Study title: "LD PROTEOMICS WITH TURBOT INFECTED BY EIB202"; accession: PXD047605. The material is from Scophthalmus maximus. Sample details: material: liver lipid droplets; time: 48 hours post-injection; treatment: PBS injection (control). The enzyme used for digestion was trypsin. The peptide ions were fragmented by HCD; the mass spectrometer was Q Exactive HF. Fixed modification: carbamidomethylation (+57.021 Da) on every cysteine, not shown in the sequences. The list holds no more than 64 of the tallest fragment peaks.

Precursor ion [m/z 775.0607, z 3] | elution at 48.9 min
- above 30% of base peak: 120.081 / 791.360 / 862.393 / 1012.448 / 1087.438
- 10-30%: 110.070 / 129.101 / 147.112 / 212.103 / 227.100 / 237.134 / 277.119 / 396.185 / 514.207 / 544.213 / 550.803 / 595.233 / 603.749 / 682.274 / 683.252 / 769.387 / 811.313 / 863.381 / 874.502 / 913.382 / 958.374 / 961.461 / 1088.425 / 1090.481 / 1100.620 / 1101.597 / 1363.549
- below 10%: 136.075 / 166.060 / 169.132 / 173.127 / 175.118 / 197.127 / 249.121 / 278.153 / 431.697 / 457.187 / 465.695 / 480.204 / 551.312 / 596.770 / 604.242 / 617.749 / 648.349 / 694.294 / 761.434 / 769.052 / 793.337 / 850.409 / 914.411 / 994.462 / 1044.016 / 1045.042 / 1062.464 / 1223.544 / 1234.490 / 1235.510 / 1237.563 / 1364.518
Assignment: MEQQSHTAVPNPELLTALSEK
Estimated confidence: 90%
Theoretical neutral mass: 2322.1526 Da | Precursor mass error: +3.3 ppm | Intensity explained: 23% | Bonds covered: 8 of 20
Ions assigned: 147.11 [y1] | 648.35 [y6] | 761.43 [y7] | 874.50 [y8] | 1100.62 [y10] | 550.80 [y10 2+] | 604.24 [b5] | 913.38 [b8] | 457.19 [b8 2+] | 1012.45 [b9] | 1223.54 [b11] | 129.10 [y1-H2O] | 603.75 [b11-NH3 2+] | 769.05 [precursor-H2O 3+] | 769.39 [precursor-NH3 3+] | 110.07 [imm H]